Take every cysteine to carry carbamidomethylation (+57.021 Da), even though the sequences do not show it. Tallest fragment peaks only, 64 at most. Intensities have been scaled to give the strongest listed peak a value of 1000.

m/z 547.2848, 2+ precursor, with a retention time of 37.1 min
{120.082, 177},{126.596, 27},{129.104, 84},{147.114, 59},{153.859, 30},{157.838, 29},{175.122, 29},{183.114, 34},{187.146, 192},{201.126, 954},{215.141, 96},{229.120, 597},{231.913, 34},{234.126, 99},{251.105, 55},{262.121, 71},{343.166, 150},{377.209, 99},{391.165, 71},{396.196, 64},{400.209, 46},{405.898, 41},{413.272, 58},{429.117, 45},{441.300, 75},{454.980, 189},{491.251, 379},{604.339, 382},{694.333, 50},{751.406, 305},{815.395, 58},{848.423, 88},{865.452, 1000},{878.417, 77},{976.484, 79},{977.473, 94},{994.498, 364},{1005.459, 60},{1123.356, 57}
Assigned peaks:
Imm-F: 120.082
y1-H2O: 129.104
y1: 147.114
a2: 201.126
b2: 229.120
internal NF-CO: 234.126
internal NF: 262.121
b3: 343.166
y3: 377.209
internal ENF: 391.165
y4: 491.251
y5: 604.339
y6: 751.406
y7-NH3: 848.423
y7: 865.452
y8-H2O: 976.484
y8-NH3: 977.473
y8: 994.498
Candidates:
  VENFINTQ(+0.98)K (95%)
Modifications: deamidation on Q8 | Chemical formula: C48H76N12O17 | Precursor mass error: +9.1 ppm | Intensity explained: 79% | Backbone bonds with an ion: 7 of 8 | Protein match: Protein FAM81B (FAM81B, Q96LP2) | Protein positions: 361-369 | Organism: Homo sapiens | Precursor neutral mass: 1092.555 Da

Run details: Species: Homo sapiens. The protein sample was treated with trypsin for digestion. Fragment ions were generated by HCD.